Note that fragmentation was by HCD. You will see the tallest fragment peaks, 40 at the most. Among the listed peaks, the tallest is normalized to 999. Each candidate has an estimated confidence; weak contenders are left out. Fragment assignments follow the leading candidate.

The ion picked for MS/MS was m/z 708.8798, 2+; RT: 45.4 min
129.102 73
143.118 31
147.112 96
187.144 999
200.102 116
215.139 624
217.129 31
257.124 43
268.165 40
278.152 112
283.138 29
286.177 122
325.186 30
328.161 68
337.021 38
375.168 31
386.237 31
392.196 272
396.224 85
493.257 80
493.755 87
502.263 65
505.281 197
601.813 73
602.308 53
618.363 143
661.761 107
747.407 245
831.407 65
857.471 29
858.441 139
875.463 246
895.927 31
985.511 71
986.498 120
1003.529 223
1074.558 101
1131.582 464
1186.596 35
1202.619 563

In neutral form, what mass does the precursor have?
1415.745 Da, the result of (m/z minus 1.00728) times 2.

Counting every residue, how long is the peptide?
Residues: 13.

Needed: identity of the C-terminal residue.
The residue is lysine (K).

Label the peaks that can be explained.
147.112 = y1 +K | 278.152 = y2 +M | 392.196 = y3 +N | 505.281 = y4 +L | 618.363 = y5 +L | 747.407 = y6 +E | 875.463 = y7 +Q | 1003.529 = y8 +Q | 502.263 = y8++ | 1074.558 = y9 +A | 1131.582 = y10 +G | 1202.619 = y11 +A | 601.813 = y11++ | 215.139 = b2 +TL | 286.177 = b3 +A | 129.102 = y1-H2O | 375.168 = y3-NH3 | 858.441 = y7-NH3 | 985.511 = y8-H2O | 986.498 = y8-NH3 | 493.257 = y8-H2O++ | 493.755 = y8-NH3++ | 268.165 = b3-H2O | 325.186 = b4-H2O | 396.224 = b5-H2O | 187.144 = a2 | 200.102 = internal-AQ | 257.124 = internal-QQ | 328.161 = internal-AQQ

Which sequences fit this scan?
1. TLAGAQQELLNMK: secure

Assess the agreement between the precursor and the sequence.
The error is +0.6 ppm relative to the theoretical m/z of 708.8794.

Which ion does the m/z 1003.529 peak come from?
m/z 1003.529 is y8: the last 8 residues (QQELLNMK), charge 1+.